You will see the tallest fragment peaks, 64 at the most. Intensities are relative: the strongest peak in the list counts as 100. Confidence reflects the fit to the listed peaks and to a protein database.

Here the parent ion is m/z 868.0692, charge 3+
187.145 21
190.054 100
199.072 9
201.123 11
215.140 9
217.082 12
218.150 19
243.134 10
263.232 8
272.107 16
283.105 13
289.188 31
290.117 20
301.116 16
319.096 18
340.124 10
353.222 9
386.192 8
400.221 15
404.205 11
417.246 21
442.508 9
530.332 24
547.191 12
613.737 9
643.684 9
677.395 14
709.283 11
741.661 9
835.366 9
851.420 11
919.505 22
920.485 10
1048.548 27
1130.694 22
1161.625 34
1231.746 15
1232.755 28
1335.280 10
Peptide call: [+42.0106]-M[+15.9949]EGNGSVDMFSEVLENQFLQAAK
Probability correct: 95%
Modifications: acetylation on the N-terminus and oxidation on M1; Elemental formula: C111H172N28O40S2; Monoisotopic mass: 2601.1727 Da; Mass error: +5.0 ppm; Explained intensity: 62%; Bond coverage: 11 of 22; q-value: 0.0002; From protein: Thioredoxin domain-containing protein 9 (Txndc9, Q9CQ79); Location: 1-23; Taxon: Mus musculus; Measured neutral mass: 2601.186 Da
Fragment annotation:
- 190.054: b1
- 199.072: int. SE-H2O
- 201.123: y2-NH3
- 215.140: int. LE-CO
- 217.082: int. SE
- 218.150: y2
- 243.134: int. LE
- 283.105: int. EGN-H2O
- 289.188: y3
- 301.116: int. EGN
- 319.096: b2
- 400.221: y4-NH3
- 417.246: y4
- 530.332: y5
- 547.191: b5
- 677.395: y6
- 919.505: y8
- 1048.548: y9
- 1161.625: y10

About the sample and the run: Species sampled: Mus musculus. Digest: trypsin. Data were collected with HCD fragmentation on Q Exactive Plus.